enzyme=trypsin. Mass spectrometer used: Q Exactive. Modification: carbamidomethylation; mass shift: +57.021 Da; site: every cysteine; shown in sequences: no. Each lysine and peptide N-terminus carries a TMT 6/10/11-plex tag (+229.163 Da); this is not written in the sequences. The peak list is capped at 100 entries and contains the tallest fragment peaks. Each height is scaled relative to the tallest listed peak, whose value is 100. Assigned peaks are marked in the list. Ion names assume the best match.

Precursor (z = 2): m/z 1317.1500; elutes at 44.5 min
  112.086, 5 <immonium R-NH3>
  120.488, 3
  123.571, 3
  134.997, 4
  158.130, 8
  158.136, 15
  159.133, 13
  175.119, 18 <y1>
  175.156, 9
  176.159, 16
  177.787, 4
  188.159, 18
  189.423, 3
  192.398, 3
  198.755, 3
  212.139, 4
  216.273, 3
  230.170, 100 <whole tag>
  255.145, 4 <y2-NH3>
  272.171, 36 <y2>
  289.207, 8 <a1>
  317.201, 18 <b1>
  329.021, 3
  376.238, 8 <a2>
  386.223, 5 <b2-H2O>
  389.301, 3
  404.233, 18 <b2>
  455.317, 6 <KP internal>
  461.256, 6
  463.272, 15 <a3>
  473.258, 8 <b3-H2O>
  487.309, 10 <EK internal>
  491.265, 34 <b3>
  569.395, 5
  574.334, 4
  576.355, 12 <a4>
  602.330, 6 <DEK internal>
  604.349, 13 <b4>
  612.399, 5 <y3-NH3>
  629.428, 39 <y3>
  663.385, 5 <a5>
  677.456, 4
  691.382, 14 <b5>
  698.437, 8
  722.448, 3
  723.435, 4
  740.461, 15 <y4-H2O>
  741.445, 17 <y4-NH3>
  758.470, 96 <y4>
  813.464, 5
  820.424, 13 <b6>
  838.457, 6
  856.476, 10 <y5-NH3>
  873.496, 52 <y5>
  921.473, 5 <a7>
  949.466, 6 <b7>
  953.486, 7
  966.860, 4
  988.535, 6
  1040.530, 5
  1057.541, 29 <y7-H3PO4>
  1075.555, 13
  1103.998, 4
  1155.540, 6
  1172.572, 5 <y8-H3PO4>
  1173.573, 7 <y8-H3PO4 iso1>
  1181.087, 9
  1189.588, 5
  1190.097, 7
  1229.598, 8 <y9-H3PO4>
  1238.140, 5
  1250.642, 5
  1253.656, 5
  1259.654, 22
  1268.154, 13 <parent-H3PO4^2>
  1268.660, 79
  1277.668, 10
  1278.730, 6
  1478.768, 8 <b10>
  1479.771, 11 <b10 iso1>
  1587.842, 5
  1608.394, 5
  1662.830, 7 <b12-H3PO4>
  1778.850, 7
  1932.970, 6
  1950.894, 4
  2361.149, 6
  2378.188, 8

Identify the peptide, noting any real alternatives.
* SSSISEEKGDS(ph)DDEKPR - firm

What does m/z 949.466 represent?
The annotation at m/z 949.466 is b7, which stands for the first 7 residues (SSSISEE), charge 1+.

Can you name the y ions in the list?
y1, y2, y3, y4 and y5.

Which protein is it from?
Apoptotic chromatin condensation inducer in the nucleus (ACIN1, Q9UKV3), residues 206 to 222.

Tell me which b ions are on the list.
b1, b2, b3, b4, b5, b6, b7 and b10.